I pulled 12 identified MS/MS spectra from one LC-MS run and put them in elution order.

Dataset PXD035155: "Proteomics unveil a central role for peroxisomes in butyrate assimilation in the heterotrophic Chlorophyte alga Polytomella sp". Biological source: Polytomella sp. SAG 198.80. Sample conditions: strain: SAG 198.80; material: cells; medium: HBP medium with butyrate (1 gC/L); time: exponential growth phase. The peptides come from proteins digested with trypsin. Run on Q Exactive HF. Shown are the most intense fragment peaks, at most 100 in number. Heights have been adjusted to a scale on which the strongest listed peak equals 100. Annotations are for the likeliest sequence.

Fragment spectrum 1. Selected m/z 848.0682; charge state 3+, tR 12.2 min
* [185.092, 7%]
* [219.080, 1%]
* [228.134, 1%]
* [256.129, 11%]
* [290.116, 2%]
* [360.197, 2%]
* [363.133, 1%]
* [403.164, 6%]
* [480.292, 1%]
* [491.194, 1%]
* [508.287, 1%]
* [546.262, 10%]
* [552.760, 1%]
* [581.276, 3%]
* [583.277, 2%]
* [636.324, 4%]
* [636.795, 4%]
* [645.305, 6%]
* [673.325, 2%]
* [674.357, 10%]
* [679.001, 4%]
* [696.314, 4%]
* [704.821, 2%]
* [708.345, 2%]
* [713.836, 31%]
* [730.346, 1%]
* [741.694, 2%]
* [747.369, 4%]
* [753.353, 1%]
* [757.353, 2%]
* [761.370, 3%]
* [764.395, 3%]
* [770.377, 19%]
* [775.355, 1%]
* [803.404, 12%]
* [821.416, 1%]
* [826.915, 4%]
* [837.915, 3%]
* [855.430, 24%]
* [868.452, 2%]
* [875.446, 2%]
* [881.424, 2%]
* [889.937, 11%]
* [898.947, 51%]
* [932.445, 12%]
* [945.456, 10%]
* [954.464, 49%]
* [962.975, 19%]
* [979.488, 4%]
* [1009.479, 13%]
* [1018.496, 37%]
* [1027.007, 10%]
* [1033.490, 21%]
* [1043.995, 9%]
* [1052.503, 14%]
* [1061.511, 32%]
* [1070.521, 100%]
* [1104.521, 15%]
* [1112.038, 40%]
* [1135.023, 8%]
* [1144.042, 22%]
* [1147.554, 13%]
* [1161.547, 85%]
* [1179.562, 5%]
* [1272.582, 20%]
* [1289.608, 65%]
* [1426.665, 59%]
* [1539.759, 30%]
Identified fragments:
- 360.197: y3
- 546.262: y5
- 674.357: y6
- 803.404: y7
- 932.445: y8
- 1033.490: y9
- 1104.521: y10
- 1161.547: y11
- 581.276: y11++
- 1289.608: y12
- 645.305: y12++
- 1426.665: y13
- 713.836: y13++
- 1539.759: y14
- 770.377: y14++
- 826.915: y15++
- 855.430: y16++
- 898.947: y17++
- 962.975: y18++
- 1027.007: y19++
- 1070.521: y20++
- 1144.042: y21++
- 1179.562: y22++
- 185.092: b2
- 256.129: b3
- 403.164: b4
- 1272.582: y12-NH3
- 636.795: y12-NH3++
- 761.370: y14-H2O++
- 889.937: y17-H2O++
- 954.464: y18-NH3++
- 1061.511: y20-H2O++
- 1112.038: y21-CH4SO++
- 1135.023: y21-H2O++
- 1147.554: y22-CH4SO++
- 228.134: a3
- 219.080: internal AM(+15.99)
- 290.116: internal AAM(+15.99)
- 363.133: internal M(+15.99)SQ
- 491.194: internal M(+15.99)SQQ
Candidates: {"(+42.01)-AAAM(+15.99)SQQSGILHQGATEEKGENAR": "99%"}
Theoretical neutral mass: 2541.1878 Da; Precursor mass error: -2.0 ppm

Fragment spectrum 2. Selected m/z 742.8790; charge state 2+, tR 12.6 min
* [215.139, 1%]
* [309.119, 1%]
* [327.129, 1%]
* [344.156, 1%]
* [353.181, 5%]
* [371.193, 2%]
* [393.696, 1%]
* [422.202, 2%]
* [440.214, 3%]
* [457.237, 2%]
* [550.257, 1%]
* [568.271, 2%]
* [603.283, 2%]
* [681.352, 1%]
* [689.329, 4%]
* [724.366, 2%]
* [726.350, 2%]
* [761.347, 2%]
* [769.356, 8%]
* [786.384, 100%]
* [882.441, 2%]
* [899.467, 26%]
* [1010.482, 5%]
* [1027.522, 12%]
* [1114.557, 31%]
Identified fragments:
- 689.329: y6
- 786.384: y7
- 393.696: y7++
- 899.467: y8
- 1027.522: y9
- 1114.557: y10
- 371.193: b3
- 769.356: y7-NH3
- 882.441: y8-NH3
- 353.181: b3-H2O
- 440.214: b4-H2O
- 568.271: b5-H2O
- 681.352: b6-H2O
- 215.139: a2
- 344.156: internal QSQ
- 457.237: internal LQSQ
Candidates: {"ELQSQLPGQNNTR": "90%"}
Theoretical neutral mass: 1483.7379 Da; Precursor mass error: +3.7 ppm

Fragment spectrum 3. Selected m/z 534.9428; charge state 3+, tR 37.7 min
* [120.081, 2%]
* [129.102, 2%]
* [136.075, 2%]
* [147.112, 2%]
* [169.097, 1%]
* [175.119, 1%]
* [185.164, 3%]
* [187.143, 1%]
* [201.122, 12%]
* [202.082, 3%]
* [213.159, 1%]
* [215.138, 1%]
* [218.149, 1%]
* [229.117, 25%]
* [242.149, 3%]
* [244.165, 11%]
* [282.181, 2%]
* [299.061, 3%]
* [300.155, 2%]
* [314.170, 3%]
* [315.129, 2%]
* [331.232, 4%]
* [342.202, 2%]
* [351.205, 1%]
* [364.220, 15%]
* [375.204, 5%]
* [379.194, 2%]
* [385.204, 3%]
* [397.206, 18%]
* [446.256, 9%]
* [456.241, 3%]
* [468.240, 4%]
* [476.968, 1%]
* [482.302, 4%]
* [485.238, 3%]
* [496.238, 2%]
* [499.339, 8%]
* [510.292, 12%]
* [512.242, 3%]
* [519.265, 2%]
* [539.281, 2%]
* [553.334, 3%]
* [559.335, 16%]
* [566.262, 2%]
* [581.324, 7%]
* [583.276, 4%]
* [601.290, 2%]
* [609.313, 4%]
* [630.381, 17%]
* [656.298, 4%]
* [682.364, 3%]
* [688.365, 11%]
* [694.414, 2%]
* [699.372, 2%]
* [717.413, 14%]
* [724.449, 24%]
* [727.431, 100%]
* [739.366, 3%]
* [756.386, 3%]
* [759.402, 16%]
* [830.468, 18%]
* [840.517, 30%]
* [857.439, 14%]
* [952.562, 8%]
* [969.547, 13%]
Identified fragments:
- 147.112: y1
- 244.165: y2
- 375.204: y3
- 688.365: y6
- 759.402: y7
- 202.082: b2
- 601.290: b7
- 129.102: y1-H2O
- 512.242: b6-H2O
- 583.276: b7-H2O
Candidates: {"SNSAGLAATAAELAMPK": "90%"}
Theoretical neutral mass: 1601.8083 Da; Precursor mass error: -1.1 ppm

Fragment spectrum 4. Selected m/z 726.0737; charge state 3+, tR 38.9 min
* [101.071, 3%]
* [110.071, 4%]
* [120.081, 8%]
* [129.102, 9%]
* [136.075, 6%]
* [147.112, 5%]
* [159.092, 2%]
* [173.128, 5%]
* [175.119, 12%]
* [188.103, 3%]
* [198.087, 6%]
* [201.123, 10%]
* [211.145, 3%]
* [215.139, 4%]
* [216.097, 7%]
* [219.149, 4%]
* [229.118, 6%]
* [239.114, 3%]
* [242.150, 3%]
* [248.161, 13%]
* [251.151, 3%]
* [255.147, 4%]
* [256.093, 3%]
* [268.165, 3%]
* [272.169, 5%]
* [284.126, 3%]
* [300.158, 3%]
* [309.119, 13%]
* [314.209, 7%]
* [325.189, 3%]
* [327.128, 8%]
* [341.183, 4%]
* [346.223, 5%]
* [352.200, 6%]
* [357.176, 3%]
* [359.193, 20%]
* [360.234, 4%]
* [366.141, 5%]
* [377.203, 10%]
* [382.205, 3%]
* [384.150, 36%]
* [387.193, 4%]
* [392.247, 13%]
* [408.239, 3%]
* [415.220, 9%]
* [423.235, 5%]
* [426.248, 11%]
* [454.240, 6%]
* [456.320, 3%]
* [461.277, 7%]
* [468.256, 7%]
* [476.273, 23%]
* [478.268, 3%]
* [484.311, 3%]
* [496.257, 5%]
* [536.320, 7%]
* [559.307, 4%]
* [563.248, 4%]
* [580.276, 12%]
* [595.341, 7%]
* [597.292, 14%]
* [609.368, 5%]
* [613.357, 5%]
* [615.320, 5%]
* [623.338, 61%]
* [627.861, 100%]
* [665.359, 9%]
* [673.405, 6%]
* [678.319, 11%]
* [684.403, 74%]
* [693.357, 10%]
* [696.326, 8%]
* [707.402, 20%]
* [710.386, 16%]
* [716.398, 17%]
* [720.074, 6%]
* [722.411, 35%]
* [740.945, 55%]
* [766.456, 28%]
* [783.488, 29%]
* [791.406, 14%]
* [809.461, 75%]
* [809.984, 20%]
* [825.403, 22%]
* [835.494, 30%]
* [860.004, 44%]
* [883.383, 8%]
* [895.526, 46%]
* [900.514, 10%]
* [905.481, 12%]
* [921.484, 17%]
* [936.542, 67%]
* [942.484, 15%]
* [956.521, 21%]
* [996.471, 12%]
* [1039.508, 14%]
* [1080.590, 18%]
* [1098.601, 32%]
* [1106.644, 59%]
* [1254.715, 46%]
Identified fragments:
- 175.119: y1
- 783.488: y6
- 392.247: y6++
- 1254.715: y11
- 627.861: y11++
- 684.403: y12++
- 740.945: y13++
- 809.461: y14++
- 860.004: y15++
- 895.526: y16++
- 387.193: b4
- 696.326: b7
- 766.456: y6-NH3
- 256.093: b3-H2O
- 678.319: b7-H2O
- 791.406: b8-H2O
- 359.193: a4
- 720.074: prec-H2O+++
- 242.150: internal GLA
- 352.200: internal THL
- 423.235: internal LATH
- 609.368: internal PELIR
- 110.071: immonium H
Candidates: {"ESGLATHLLPSSSLPELIRR": "90%"}
Theoretical neutral mass: 2175.2012 Da; Precursor mass error: -0.9 ppm

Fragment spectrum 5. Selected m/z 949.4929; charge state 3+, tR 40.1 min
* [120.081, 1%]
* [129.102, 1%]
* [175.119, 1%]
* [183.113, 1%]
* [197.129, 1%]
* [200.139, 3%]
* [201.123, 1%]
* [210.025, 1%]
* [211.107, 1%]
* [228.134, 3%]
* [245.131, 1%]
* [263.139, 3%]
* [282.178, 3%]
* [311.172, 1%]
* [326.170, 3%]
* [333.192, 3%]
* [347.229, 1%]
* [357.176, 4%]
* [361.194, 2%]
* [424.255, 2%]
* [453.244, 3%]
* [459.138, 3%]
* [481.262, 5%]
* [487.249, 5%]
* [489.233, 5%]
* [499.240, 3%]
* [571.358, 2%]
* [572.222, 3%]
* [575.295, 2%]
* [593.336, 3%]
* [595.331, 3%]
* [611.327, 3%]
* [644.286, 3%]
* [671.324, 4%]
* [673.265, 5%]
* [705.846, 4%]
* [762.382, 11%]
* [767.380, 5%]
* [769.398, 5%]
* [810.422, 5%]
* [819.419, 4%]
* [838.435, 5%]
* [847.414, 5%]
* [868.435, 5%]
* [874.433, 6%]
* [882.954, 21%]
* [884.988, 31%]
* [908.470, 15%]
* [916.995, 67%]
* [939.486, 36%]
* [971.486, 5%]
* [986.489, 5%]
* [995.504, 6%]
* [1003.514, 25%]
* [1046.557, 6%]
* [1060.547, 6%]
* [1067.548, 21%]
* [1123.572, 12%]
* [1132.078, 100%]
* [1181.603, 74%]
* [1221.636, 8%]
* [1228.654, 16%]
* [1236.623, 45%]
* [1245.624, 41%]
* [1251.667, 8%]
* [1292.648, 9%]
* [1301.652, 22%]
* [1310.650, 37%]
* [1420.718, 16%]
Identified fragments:
- 175.119: y1
- 611.327: y5
- 995.504: y8
- 1123.572: y9
- 705.846: y12++
- 762.382: y13++
- 882.954: y15++
- 939.486: y16++
- 1003.514: y17++
- 1067.548: y18++
- 1132.078: y19++
- 1181.603: y20++
- 1245.624: y21++
- 228.134: b2
- 357.176: b3
- 810.422: y14-NH3++
- 874.433: y15-NH3++
- 1236.623: y21-H2O++
- 1301.652: y22-NH3++
- 211.107: b2-NH3
- 200.139: a2
- 183.113: internal IS-H2O
- 201.123: internal IS
Candidates: {"NLEQVEQQIQLISAEQNNRPNPQR": "99%"}
Theoretical neutral mass: 2845.4431 Da; Precursor mass error: +4.8 ppm

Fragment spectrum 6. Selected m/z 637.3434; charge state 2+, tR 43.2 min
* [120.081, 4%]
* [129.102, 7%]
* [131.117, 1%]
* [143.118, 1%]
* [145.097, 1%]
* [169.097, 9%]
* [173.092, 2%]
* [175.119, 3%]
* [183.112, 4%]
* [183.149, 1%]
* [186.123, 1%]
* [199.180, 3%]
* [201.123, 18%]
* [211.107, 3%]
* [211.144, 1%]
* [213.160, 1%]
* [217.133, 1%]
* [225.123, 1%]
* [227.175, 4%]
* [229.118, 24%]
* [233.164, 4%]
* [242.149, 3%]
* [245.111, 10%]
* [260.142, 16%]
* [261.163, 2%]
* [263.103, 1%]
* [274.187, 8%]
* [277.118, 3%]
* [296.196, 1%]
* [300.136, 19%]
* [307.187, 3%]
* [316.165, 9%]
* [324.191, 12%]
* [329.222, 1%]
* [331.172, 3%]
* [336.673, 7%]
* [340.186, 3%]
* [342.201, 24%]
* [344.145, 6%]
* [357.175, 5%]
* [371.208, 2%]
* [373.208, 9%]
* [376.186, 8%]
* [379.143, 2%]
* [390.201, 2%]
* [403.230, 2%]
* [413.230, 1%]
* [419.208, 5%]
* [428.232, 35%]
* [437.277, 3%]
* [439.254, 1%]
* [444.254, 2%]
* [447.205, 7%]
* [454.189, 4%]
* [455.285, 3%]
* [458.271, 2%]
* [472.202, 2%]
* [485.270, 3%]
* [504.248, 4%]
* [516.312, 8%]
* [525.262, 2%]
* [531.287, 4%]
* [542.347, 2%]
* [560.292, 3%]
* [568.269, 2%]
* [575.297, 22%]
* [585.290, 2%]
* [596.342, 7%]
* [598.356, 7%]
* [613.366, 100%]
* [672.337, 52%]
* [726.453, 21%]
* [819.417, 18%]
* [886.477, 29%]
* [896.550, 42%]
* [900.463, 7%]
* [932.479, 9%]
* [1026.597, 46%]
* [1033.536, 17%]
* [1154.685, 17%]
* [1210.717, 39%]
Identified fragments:
- 245.111: y2
- 373.208: y3
- 504.248: y4
- 672.337: y6
- 336.673: y6++
- 229.118: b2
- 342.201: b3
- 455.285: b4
- 211.107: b2-H2O
- 324.191: b3-H2O
- 437.277: b4-H2O
- 201.123: a2
- 300.136: internal PAM
- 316.165: internal FPA
- 428.232: internal PAMK
- 447.205: internal FPAM
- 120.081: immonium F
Candidates: {"EVLLFPAMKPE": "99%"}
Theoretical neutral mass: 1272.6788 Da; Precursor mass error: -5.1 ppm

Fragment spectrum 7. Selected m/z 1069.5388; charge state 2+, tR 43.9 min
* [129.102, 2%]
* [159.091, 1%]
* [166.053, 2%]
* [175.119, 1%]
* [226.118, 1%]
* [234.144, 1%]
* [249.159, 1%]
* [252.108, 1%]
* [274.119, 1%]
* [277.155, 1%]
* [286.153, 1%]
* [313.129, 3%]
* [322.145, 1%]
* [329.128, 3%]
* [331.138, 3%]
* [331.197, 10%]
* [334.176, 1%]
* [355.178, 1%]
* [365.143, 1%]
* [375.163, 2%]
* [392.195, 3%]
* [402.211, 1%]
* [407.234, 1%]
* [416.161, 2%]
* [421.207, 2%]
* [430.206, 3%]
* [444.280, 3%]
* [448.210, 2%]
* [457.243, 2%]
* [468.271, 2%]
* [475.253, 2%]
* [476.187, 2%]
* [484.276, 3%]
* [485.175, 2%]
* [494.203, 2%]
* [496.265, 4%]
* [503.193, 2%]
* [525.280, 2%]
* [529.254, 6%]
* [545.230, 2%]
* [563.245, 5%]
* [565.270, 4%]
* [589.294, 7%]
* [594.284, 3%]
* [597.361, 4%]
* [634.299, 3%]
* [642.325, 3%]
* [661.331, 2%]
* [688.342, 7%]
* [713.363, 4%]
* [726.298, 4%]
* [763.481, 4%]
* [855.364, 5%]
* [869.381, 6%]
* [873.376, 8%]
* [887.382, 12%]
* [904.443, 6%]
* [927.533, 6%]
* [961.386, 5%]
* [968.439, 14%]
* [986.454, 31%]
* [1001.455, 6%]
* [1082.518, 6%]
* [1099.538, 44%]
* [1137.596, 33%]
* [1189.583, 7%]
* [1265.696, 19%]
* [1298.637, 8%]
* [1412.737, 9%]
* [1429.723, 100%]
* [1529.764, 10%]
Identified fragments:
- 392.195: y3
- 529.254: y4
- 642.325: y5
- 713.363: y6
- 1137.596: y10
- 1265.696: y11
- 1412.737: y12
- 448.210: b4
- 563.245: b5
- 726.298: b6
- 873.376: b7
- 1001.455: b8
- 129.102: y1-H2O
- 375.163: y3-NH3
- 430.206: b4-H2O
- 545.230: b5-H2O
- 855.364: b7-H2O
Candidates: {"FGDKDYFKPLVDAIHNMK": "90%"}
Theoretical neutral mass: 2137.0666 Da; Precursor mass error: -1.7 ppm

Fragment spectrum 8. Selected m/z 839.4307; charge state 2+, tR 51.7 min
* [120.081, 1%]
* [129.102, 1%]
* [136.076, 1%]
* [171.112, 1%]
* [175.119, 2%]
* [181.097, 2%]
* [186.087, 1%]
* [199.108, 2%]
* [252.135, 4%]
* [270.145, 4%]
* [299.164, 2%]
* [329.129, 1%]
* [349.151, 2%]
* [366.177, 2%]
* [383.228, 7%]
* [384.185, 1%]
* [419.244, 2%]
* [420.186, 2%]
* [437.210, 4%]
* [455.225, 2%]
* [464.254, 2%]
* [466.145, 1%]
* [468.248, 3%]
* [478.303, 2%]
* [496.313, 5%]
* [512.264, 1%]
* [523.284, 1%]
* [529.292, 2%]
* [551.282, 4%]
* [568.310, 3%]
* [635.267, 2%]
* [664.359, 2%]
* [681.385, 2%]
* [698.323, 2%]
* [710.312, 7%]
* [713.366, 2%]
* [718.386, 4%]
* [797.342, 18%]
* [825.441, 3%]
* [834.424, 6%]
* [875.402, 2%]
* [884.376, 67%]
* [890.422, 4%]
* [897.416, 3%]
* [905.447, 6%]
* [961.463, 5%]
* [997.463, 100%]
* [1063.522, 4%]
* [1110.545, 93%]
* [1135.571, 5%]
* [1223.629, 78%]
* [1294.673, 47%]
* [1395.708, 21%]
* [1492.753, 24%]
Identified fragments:
- 175.119: y1
- 419.244: y3
- 710.312: y5
- 797.342: y6
- 884.376: y7
- 997.463: y8
- 1110.545: y9
- 1223.629: y10
- 1294.673: y11
- 1395.708: y12
- 1492.753: y13
- 186.087: b2
- 384.185: b4
- 455.225: b5
- 568.310: b6
- 681.385: b7
- 366.177: b4-H2O
- 437.210: b5-H2O
- 551.282: b6-NH3
- 664.359: b7-NH3
- 171.112: internal PT-CO
- 181.097: internal PT-H2O
- 199.108: internal PT
- 252.135: internal PTA-H2O
- 270.145: internal PTA
- 383.228: internal PTAL
- 466.145: internal SSC(+57.02)M
- 496.313: internal PTALL
Candidates: {"ANPTALLLSSC(+57.02)MMLR": "99%"}
Theoretical neutral mass: 1676.8412 Da; Precursor mass error: +3.4 ppm

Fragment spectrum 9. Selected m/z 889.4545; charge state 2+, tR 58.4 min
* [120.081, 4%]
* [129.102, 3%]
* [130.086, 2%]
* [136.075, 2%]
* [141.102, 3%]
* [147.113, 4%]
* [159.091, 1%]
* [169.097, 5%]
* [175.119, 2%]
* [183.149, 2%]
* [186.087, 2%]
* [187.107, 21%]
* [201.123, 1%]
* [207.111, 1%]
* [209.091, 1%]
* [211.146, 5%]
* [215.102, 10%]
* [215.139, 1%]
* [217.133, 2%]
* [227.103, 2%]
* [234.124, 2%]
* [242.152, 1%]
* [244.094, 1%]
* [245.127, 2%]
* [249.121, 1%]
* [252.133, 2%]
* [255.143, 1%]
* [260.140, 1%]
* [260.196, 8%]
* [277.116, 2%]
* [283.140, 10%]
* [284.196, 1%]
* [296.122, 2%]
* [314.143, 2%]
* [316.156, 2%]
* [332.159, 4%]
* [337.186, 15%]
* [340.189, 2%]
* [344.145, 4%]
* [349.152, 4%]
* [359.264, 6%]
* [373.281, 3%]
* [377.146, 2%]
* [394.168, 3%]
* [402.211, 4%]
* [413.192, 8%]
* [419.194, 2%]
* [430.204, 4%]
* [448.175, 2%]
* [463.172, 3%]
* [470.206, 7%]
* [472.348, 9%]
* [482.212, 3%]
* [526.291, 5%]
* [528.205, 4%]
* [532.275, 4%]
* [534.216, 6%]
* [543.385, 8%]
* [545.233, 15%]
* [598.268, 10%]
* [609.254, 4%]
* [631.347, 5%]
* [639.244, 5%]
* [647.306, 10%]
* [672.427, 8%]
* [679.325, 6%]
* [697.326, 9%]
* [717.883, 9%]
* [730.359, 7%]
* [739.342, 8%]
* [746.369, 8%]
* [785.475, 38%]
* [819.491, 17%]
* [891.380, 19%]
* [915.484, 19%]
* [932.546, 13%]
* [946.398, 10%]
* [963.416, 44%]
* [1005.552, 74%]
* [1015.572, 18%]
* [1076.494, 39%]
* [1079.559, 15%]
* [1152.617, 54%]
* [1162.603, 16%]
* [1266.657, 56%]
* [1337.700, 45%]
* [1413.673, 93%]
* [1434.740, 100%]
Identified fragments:
- 147.113: y1
- 260.196: y2
- 359.264: y3
- 472.348: y4
- 543.385: y5
- 672.427: y6
- 819.491: y7
- 1005.552: y9
- 1152.617: y10
- 1266.657: y11
- 1337.700: y12
- 1434.740: y13
- 717.883: y13++
- 215.102: b2
- 344.145: b3
- 129.102: y1-H2O
- 130.086: y1-NH3
- 609.254: b6-NH3
- 187.107: a2
- 141.102: internal PA-CO
- 169.097: internal PA
- 186.087: internal AN
- 209.091: internal EP-H2O
- 227.103: internal EP
- 249.121: internal FE-CO
- 277.116: internal FE
- 283.140: internal PAN
- 284.196: internal ALV
- 377.146: internal NFD
- 419.194: internal AFEA
- 430.204: internal PANF
- 545.233: internal PANFD
- 120.081: immonium F
Candidates: {"DVEPANFDAFEALVIK": "99%"}
Theoretical neutral mass: 1776.8934 Da; Precursor mass error: +0.6 ppm

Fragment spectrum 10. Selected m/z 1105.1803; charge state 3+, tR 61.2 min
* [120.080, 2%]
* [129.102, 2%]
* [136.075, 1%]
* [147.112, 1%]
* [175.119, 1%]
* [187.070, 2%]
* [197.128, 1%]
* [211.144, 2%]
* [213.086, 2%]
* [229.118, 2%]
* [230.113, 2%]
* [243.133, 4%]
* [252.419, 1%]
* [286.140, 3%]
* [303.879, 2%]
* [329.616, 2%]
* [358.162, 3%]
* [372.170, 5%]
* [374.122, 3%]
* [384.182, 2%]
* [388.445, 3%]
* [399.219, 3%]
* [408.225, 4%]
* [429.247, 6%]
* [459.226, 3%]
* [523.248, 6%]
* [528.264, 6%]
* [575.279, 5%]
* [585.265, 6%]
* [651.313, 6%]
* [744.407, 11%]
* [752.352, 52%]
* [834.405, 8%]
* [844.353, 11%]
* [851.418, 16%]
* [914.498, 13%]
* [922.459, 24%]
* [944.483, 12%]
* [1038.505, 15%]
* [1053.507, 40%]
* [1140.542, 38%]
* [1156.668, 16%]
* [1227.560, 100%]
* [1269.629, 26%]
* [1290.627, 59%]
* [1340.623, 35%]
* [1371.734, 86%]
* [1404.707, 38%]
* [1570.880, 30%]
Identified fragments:
- 147.112: y1
- 408.225: y3
- 523.248: y4
- 651.313: y5
- 752.352: y6
- 851.418: y7
- 922.459: y8
- 1053.507: y9
- 1140.542: y10
- 1227.560: y11
- 944.483: b8
- 129.102: y1-H2O
- 834.405: y7-NH3
- 585.265: b5-H2O
- 528.264: b9-H2O++
- 187.070: internal DA
- 229.118: internal ID
- 230.113: internal TQ
- 243.133: internal LE
- 358.162: internal DLE
- 459.226: internal MDVI
- 120.080: immonium F
Candidates: {"EKMDVIDLEDEEIDAEVLSSMAVTQDNFK": "90%"}
Theoretical neutral mass: 3312.5265 Da; Precursor mass error: -2.2 ppm

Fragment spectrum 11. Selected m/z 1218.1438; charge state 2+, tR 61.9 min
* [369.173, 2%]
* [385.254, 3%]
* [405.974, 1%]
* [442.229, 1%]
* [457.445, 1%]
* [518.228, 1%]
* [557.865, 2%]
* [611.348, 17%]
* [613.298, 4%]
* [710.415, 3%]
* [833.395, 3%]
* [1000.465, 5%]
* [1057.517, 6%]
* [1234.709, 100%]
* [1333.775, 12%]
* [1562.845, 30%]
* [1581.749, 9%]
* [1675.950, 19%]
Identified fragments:
- 385.254: y3
- 611.348: y5
- 710.415: y6
- 1234.709: y11
- 1333.775: y12
- 1562.845: y14
- 518.228: b5
- 369.173: b4-H2O
- 613.298: b6-H2O
- 442.229: internal LNDV
Candidates: {"ESGLMLELNDVPVQSLVPEPLR": "90%"}
Theoretical neutral mass: 2434.2778 Da; Precursor mass error: -1.9 ppm

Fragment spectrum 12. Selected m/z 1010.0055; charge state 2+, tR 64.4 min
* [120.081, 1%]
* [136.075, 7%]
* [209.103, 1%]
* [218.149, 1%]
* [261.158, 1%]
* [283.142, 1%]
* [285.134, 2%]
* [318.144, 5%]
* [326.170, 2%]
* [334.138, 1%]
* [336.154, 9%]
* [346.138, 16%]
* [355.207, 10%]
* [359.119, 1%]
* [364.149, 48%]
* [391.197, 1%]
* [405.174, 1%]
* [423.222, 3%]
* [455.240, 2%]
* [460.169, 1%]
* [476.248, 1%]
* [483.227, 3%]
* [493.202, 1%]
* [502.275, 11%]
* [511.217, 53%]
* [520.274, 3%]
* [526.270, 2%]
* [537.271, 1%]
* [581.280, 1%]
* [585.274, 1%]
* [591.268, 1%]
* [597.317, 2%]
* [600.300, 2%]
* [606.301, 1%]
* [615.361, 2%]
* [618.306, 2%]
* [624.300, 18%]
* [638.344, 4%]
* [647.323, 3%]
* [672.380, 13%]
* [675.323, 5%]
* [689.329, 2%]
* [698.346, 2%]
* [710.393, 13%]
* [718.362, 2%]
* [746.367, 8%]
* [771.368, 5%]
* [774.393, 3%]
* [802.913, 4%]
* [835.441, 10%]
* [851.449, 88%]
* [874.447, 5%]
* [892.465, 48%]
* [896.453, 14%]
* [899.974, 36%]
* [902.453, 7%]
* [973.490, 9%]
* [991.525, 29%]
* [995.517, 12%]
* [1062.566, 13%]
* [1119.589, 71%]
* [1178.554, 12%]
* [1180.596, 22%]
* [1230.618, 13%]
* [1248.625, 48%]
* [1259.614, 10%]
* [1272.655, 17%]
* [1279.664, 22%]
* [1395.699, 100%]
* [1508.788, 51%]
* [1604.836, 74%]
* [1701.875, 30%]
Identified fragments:
- 218.149: y2
- 355.207: y3
- 502.275: y4
- 615.361: y5
- 672.380: y6
- 835.441: y7
- 892.465: y8
- 991.525: y9
- 1062.566: y10
- 1119.589: y11
- 1248.625: y12
- 1395.699: y13
- 698.346: y13++
- 1508.788: y14
- 364.149: b3
- 511.217: b4
- 624.300: b5
- 771.368: b6
- 1230.618: y12-H2O
- 346.138: b3-H2O
- 493.202: b4-H2O
- 336.154: a3
- 209.103: internal HA
- 261.158: internal FL
- 285.134: internal FH
- 334.138: internal FEG
- 391.197: internal AVGY
- 405.174: internal FEGA
- 455.240: internal GLFH
- 537.271: internal FLFE
- 120.081: immonium F
- 136.075: immonium Y
Candidates: {"(+42.01)-GTYFLFEGAVGYGLFHAK": "99%"}
Theoretical neutral mass: 2017.9938 Da; Precursor mass error: +1.3 ppm